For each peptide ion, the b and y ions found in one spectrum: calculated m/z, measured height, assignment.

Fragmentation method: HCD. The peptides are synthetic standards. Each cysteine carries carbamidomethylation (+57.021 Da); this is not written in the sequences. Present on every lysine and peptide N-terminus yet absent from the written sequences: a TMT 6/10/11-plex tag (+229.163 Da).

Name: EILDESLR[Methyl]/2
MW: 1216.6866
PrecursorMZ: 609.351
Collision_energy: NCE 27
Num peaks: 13
189.135 73 y1
302.219 4 y2
359.213 39 b1
389.251 35 y3
472.297 17 b2
518.293 100 y4
633.320 10 y5
700.408 79 b4
746.404 12 y6
829.450 18 b5
859.488 17 y7
916.482 18 b6
1029.567 21 b7

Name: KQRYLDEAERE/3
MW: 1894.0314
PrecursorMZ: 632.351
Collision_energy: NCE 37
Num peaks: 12
148.060 14 y1
294.218 6 b1++
304.162 29 y2
358.247 2 b2++
436.298 13 b3++
504.241 35 y4
631.885 100 b6++
633.284 61 y5
696.406 24 b7++
731.925 17 b8++
796.446 45 b9++
1024.458 6 y8

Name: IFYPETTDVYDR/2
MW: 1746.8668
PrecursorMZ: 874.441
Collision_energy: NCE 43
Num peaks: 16
175.119 98 y1
290.146 10 y2
343.254 100 b1
453.209 12 y3
490.323 74 b2
552.278 72 y4
653.386 41 b3
667.305 5 y5
768.352 3 y6
869.400 9 y7
879.481 10 b5
998.443 2 y8
1095.495 11 y9
1196.604 4 b8
1258.559 3 y10
1405.627 4 y11